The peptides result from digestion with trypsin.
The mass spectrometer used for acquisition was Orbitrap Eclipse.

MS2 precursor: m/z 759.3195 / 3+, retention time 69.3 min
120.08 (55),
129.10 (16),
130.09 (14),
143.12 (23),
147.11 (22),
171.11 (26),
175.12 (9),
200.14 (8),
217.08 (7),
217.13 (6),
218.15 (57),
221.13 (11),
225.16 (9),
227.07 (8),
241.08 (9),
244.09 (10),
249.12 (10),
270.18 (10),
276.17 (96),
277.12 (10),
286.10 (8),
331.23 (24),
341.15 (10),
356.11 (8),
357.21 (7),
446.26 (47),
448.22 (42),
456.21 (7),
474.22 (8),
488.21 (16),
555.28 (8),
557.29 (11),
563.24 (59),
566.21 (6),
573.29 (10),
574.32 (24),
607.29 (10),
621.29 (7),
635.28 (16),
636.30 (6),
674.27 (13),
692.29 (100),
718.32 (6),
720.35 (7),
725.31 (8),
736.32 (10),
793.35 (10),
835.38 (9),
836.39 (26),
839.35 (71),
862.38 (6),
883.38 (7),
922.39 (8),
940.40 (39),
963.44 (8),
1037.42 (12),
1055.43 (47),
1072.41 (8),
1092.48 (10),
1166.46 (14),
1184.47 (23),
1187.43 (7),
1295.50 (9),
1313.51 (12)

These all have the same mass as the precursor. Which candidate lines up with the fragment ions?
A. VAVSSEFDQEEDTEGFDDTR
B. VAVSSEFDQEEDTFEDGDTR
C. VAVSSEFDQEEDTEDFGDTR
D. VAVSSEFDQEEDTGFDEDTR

Choose B, VAVSSEFDQEEDTFEDGDTR. Matched b and y ions: 15 for A, 18 for B, 16 for C and 15 for D.

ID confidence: confident
Matched peaks: 692.29 (y6+); 276.17 (y2+); 839.35 (y7+); 563.24 (y5+); 120.08 (Imm-F); 1055.43 (y9+); 448.22 (y4+); 940.40 (y8+); 171.11 (b2+); 1184.47 (y10+); 143.12 (a2+); 1166.46 (y10-H2O+); 674.27 (y6-H2O+); 1313.51 (y11+); 1037.42 (y9-H2O+); 221.13 (internal-TF-CO); 244.09 (internal-DQ); 270.18 (b3+); 249.12 (internal-TF); 277.12 (internal-EF); 1092.48 (b10+); 573.29 (b6+); 1295.50 (y11-H2O+); 175.12 (y1+); 835.38 (b8+); 922.39 (y8-H2O+); 963.44 (b9+); 555.28 (b6-H2O+); 217.08 (internal-SE); 720.35 (b7+); 357.21 (b4+)